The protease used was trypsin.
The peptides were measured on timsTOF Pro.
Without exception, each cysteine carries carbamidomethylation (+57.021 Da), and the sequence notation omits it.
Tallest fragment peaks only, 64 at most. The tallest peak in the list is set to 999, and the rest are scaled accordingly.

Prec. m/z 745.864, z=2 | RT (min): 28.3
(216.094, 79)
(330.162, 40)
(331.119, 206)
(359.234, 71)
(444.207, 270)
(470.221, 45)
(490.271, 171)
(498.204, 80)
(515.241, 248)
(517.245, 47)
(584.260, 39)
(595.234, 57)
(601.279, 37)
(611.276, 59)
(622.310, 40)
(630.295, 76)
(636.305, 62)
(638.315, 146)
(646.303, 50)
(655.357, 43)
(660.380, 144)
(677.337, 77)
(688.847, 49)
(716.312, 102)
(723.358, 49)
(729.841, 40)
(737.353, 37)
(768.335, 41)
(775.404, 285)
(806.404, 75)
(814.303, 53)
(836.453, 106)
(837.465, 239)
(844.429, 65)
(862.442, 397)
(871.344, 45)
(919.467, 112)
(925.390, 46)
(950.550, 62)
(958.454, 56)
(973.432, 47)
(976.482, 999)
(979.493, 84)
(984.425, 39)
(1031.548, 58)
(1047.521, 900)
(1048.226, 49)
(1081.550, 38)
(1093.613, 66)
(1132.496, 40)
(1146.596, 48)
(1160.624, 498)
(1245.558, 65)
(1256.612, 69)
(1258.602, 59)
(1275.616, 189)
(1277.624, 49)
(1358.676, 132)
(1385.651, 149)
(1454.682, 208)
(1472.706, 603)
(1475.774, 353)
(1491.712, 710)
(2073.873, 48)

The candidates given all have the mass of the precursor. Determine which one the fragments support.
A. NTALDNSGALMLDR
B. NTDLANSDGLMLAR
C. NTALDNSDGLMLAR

Option: B; peptide: NTDLANSDGLMLAR.

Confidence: 99%
Interpreted peaks: {"976.482": "y9+", "1047.521": "y10+", "1160.624": "y11+", "862.442": "y8+", "775.404": "y7+", "444.207": "b4+", "515.241": "b5+", "331.119": "b3+", "1275.616": "y12+", "490.271": "y4+", "638.315": "y12++", "660.380": "y6+", "1358.676": "y13-H2O+", "716.312": "b7+", "216.094": "b2+", "359.234": "y3+", "844.429": "y8-H2O+", "1245.558": "b12+", "1258.602": "y12-NH3+", "611.276": "b6-H2O+", "958.454": "y9-H2O+", "814.303": "b8-NH3+", "688.847": "y13++", "871.344": "b9-NH3+", "1132.496": "b11+", "330.162": "int TDL", "984.425": "b10-NH3+", "737.353": "prec-NH3++"}